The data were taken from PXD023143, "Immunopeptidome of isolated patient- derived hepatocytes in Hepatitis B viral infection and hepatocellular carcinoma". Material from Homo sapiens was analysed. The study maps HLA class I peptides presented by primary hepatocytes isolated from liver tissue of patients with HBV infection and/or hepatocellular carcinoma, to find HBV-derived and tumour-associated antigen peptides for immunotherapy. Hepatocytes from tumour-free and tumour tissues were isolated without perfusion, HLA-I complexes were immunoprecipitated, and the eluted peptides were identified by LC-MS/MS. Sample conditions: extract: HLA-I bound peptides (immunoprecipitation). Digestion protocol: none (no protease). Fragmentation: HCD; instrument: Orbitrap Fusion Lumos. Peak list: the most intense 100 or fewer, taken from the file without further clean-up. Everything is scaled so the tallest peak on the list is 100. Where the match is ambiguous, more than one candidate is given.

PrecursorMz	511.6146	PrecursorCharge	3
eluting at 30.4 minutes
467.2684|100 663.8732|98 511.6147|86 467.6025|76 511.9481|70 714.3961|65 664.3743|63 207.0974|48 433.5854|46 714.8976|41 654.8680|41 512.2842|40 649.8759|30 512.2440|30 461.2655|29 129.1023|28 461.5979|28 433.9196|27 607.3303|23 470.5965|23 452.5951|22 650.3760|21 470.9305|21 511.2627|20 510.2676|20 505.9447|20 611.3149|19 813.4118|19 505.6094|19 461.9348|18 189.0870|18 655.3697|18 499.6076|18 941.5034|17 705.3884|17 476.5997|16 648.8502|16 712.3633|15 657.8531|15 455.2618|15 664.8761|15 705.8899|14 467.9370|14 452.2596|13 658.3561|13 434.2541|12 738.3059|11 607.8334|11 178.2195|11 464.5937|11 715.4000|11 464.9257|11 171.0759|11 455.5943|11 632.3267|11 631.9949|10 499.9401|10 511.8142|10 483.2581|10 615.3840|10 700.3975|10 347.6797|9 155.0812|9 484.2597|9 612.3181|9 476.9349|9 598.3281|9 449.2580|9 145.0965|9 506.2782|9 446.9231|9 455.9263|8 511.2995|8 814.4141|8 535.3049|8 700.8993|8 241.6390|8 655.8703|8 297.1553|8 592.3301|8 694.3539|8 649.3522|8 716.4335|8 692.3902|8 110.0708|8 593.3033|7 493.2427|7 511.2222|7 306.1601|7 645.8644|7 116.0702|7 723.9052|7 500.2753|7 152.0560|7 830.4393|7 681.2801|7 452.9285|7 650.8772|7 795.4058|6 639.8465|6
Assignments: 207.0974 [y2 +TS], 592.3301 [y6], 611.3149 [b5], 306.1601 [b5²⁺], 712.3633 [b6 +T], 813.4118 [b7 +T], 941.5034 [b8 +K], 535.3049 [b9²⁺ +K], 607.3303 [b11²⁺ +GS], 663.8732 [b12²⁺ +I], 714.3961 [b13²⁺ +T], 189.0870 [y2-H2O], 493.2427 [b4-NH3], 593.3033 [b5-H2O], 297.1553 [b5-H2O²⁺], 694.3539 [b6-H2O], 347.6797 [b6-H2O²⁺], 795.4058 [b7-H2O], 598.3281 [b11-H2O²⁺], 654.8680 [b12-H2O²⁺], 705.3884 [b13-H2O²⁺], 505.6094 [precursor-H2O³⁺], 511.6147 [precursor³⁺], 505.9447 [precursor-H2O³⁺ iso1], 506.2782 [precursor-H2O³⁺ iso2], 511.9481 [precursor³⁺ iso1], 512.2842 [precursor³⁺ iso2], 607.8334 [b11²⁺ iso1], 612.3181 [b5 iso1], 655.3697 [b12-H2O²⁺ iso1], 655.8703 [b12-H2O²⁺ iso2], 664.3743 [b12²⁺ iso1], 664.8761 [b12²⁺ iso2], 705.8899 [b13-H2O²⁺ iso1], 714.8976 [b13²⁺ iso1], 715.4000 [b13²⁺ iso2], 814.4141 [b7 iso1]
Call: [-17.0265]-QERITTTKKGSITS
Confidence in the match: firm
Runners-up: none in contention
Modifications: cyclisation to pyroglutamate on the N-terminus
Molecular formula: C64H113N19O24
Monoisotopic mass: 1531.8206 Da
Error: +0.9 ppm
Bonds covered: 8 of 13
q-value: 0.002
From protein: ATP synthase F(1) complex subunit beta, mitochondrial (ATP5F1B, P06576)
Taxon: Homo sapiens
Neutral mass: 1531.822 Da